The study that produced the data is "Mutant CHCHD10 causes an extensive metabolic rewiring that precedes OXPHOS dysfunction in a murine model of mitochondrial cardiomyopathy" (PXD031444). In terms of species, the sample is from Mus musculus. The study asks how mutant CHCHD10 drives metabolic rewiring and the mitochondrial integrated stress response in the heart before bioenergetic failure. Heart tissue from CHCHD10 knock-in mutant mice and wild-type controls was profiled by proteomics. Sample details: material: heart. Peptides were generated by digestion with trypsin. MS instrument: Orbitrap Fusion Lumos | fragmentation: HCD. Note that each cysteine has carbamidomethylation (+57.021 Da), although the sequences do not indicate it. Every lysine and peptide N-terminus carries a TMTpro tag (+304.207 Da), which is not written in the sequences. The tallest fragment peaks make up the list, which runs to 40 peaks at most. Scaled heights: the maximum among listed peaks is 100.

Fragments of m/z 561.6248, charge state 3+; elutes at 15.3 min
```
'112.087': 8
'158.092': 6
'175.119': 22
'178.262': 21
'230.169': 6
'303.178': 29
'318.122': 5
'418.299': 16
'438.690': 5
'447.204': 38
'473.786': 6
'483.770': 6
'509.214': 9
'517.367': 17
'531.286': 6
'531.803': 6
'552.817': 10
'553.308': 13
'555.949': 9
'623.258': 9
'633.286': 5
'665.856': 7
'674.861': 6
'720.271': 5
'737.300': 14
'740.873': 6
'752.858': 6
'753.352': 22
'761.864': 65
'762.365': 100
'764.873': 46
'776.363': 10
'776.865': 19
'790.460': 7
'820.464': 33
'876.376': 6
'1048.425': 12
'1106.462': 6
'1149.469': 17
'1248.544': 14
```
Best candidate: LVTGDRNNSSCR (confident, 99%)
Chemical formula: C60[13C]7H116N22[15N]2O24S
Precursor mass error: +2.1 ppm
Explained intensity: 37%
Cleavages seen: 8 of 11
Species: Mus musculus
Observed mass: 1681.853 Da
Interpreted peaks:
```
'112.087': 8 (Imm-R-NH3)
'158.092': 6 (y1-NH3)
'175.119': 22 (y1)
'178.262': 21 (n/a)
'230.169': 6 (n/a)
'303.178': 29 (n/a)
'318.122': 5 (y2-NH3)
'418.299': 16 (b1)
'438.690': 5 (y7-NH3^2)
'447.204': 38 (y7^2)
'473.786': 6 (b6^2)
'483.770': 6 (n/a)
'509.214': 9 (y4)
'517.367': 17 (b2)
'531.286': 6 (n/a)
'531.803': 6 (n/a)
'552.817': 10 (n/a)
'553.308': 13 (n/a)
'555.949': 9 (precursor-NH3^3)
'623.258': 9 (y5)
'633.286': 5 (y11^2)
'665.856': 7 (b10-H2O^2)
'674.861': 6 (b10^2)
'720.271': 5 (y6-NH3)
'737.300': 14 (y6)
'740.873': 6 (n/a)
'752.858': 6 (n/a)
'753.352': 22 (n/a)
'761.864': 65 (n/a)
'762.365': 100 (n/a)
'764.873': 46 (n/a)
'776.363': 10 (n/a)
'776.865': 19 (n/a)
'790.460': 7 (b5)
'820.464': 33 (n/a)
'876.376': 6 (y7-NH3)
'1048.425': 12 (y9-NH3)
'1106.462': 6 (n/a)
'1149.469': 17 (y10-NH3)
'1248.544': 14 (y11-NH3)
```